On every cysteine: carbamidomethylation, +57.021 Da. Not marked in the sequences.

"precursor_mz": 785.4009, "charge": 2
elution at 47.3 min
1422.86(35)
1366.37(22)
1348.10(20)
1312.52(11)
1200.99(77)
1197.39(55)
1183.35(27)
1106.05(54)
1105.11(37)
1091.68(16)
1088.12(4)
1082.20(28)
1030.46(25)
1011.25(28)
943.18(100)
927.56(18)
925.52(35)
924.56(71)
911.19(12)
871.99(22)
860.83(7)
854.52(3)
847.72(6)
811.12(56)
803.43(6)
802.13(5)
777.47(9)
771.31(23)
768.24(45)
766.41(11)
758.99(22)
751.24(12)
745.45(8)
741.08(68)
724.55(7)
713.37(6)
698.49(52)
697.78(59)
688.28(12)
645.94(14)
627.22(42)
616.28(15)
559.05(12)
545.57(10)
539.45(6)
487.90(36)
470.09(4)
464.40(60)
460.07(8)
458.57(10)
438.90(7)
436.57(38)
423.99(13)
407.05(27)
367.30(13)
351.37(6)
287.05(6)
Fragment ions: 460.07 [a5], 470.09 [b5-H2O], 487.90 [b5], 559.05 [b6], 627.22 [y5], 645.94 [b7], 713.37 [y13(2+)], 741.08 [b8-H2O], 758.99 [b8], 811.12 [y7], 871.99 [b9], 924.56 [y8], 925.52 [y8 isotope], 943.18 [b10], 1011.25 [y9], 1082.20 [y10], 1088.12 [b11-H2O], 1106.05 [b11], 1197.39 [y11], 1366.37 [b13]
Sequences that fit:
1) SGDIDASLIAYLM[+15.9949]GK, confident, 99%
Calculated monoisotopic mass: 1568.7756 Da
Protein: Acetate kinase (ackA, A0A2T5IR71)
Location: 241-255
Taxon: Trichococcus patagoniensis

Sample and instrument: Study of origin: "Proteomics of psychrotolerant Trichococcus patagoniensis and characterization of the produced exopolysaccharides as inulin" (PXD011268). Origin (species): Trichococcus patagoniensis. Recorded for this sample: strain: DSM 18806T; material: cells; treatment: growth at 30 °C; extract: French press lysate, in-gel tryptic digest; fraction: gel slice b. Proteolytic enzyme: trypsin. The measurements used LTQ Orbitrap as the mass spectrometer and CID for fragmentation. Fragment tolerance: 0.5 m/z.